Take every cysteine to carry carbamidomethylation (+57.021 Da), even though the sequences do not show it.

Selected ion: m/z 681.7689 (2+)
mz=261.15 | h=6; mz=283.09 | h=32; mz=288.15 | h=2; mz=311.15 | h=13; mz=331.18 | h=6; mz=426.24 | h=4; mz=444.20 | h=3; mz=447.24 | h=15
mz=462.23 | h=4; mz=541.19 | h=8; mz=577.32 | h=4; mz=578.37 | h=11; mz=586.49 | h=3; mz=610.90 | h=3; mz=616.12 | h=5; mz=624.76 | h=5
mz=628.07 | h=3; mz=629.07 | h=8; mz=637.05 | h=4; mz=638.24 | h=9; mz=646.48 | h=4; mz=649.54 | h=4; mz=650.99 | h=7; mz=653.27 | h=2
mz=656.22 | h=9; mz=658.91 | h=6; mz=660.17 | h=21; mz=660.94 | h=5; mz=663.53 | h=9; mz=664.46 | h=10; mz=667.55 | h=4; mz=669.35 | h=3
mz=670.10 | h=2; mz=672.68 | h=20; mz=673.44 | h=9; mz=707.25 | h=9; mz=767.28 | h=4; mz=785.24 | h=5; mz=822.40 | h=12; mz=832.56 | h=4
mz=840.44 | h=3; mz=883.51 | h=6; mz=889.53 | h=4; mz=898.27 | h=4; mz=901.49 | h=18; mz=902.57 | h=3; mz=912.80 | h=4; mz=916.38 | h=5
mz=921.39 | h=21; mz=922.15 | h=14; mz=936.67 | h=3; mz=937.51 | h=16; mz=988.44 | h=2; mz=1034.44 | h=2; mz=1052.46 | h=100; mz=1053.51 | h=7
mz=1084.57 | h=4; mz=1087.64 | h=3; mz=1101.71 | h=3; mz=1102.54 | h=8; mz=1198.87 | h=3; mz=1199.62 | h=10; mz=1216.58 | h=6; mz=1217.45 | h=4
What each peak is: 261.15 is y(2); 283.09 is a(2); 311.15 is b(2); 426.24 is b(3); 447.24 is y(3); 541.19 is b(4); 578.37 is y(4); 638.24 is b(5)-18; 656.22 is b(5); 672.68 is precursor-18^2+; 707.25 is y(5); 767.28 is b(6)-18; 785.24 is b(6); 822.40 is y(6); 898.27 is b(7)-18; 916.38 is b(7); 937.51 is y(7); 1034.44 is y(8)-18; 1052.46 is y(8); 1053.51 is y(8) isotope; 1102.54 is b(8); 1199.62 is y(9); 1216.58 is b(9); 1217.45 is b(9) isotope
Proposed sequence: YFDDDEMWNK 99%
PTMs: none; Molecular formula: C61H79N13O21S; Calculated monoisotopic mass: 1361.5234 Da; Precursor error: -0.1 ppm; Intensity explained: 58%; Taxon: Bacillus subtilis; Residues the ladder does not order: none

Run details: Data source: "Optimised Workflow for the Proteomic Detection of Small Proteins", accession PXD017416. The sample comes from Bacillus subtilis subsp. subtilis str. 168. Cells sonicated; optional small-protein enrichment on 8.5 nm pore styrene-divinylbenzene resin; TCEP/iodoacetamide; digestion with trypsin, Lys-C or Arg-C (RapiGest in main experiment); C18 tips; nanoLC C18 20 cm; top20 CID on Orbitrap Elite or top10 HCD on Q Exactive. Recorded for this sample: strain: 168 trp+; material: cells; extract: Lys-C digest; method: LTQ Orbitrap Elite, CID. Digestion enzyme: trypsin. The fragments were produced by CID. Expect fragment mass errors of up to 0.5 m/z.